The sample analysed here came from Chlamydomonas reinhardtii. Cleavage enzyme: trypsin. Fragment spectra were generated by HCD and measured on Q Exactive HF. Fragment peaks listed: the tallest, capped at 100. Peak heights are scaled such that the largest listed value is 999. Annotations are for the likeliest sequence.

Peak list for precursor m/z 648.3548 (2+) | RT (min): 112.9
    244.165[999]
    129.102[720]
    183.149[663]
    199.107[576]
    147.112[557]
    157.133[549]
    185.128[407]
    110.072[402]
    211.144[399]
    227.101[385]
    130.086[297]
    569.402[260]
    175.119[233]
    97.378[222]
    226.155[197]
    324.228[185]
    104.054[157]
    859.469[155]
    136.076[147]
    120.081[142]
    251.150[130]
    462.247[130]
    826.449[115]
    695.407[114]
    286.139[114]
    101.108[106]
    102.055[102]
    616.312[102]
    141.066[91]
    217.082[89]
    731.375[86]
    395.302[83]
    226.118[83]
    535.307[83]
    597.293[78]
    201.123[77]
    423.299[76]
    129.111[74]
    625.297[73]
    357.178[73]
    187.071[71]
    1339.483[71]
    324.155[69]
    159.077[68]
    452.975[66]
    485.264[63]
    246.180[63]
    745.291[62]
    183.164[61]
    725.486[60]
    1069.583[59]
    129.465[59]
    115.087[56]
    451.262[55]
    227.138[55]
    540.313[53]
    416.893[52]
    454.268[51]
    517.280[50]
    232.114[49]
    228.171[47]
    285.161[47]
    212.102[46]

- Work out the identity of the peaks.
  147.112: y1 +K, 244.165: y2 +P, 517.280: y5 +AAM, 731.375: y7 +DV, 859.469: y8 +K, 535.307: y10 2+ +PI, 227.101: b2 +PE, 324.155: b3 +P, 129.102: y1-H2O, 130.086: y1-NH3, 226.155: y2-H2O, 227.138: y2-NH3, 199.107: a2, 286.139: int(DVA), 357.178: int(DVAA), 454.268: int(PIKD), 101.108: immonium K, 102.055: immonium E, 104.054: immonium M

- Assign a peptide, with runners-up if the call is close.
  PEPIKDVAAMPK (99%)

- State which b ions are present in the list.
  b2 and b3.

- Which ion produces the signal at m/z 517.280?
  At m/z 517.280 the ion is y5, which denotes the last 5 residues (AAMPK), charge 1+.